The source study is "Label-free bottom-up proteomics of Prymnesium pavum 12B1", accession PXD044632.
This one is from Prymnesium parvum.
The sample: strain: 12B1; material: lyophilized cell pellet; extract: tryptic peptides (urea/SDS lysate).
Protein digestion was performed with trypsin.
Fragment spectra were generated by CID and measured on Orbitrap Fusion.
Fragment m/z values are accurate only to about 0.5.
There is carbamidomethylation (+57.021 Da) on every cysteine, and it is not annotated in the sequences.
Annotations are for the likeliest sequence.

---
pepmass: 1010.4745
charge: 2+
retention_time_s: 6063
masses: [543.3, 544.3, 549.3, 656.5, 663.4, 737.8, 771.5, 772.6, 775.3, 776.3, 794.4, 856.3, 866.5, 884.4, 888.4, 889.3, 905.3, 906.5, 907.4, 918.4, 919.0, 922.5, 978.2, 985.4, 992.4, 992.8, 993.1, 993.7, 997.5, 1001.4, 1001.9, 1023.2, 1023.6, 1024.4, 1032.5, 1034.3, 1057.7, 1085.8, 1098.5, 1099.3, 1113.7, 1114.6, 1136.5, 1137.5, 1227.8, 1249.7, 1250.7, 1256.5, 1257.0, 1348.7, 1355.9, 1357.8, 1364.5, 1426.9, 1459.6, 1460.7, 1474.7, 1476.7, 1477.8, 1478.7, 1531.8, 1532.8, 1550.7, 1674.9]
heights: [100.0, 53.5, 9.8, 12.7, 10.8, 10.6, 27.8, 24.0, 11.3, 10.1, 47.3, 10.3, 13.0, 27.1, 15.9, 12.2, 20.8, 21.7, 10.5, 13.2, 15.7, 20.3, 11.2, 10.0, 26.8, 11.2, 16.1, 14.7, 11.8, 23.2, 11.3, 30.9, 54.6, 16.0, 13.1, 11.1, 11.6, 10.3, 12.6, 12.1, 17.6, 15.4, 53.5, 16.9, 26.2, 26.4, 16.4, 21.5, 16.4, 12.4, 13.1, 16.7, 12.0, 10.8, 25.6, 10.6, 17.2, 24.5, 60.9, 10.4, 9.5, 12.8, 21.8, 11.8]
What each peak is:
549.3: y4
663.4: y5
794.4: y6
922.5: y7
1023.6: y8
1136.5: y9
1249.7: y10
1474.7: y12
1531.8: y13
888.4: y15²⁺
771.5: b7
884.4: b8
997.5: b9
1098.5: b10
1357.8: b12
866.5: b8-H2O
1001.4: prec-H2O²⁺
1024.4: y8 iso1
1137.5: y9 iso1
1250.7: y10 iso1
Call: LMDEGPQLLTQMNECIK
Estimated confidence: 99%
Competing matches: n/a
Share of listed intensity explained: 35% | Backbone bonds with an ion: 10 of 16 | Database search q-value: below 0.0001 | Observed mass: 2018.934 Da | Order not shown by the fragments: L1-M2, D3-E4, P6-Q7, E14-K17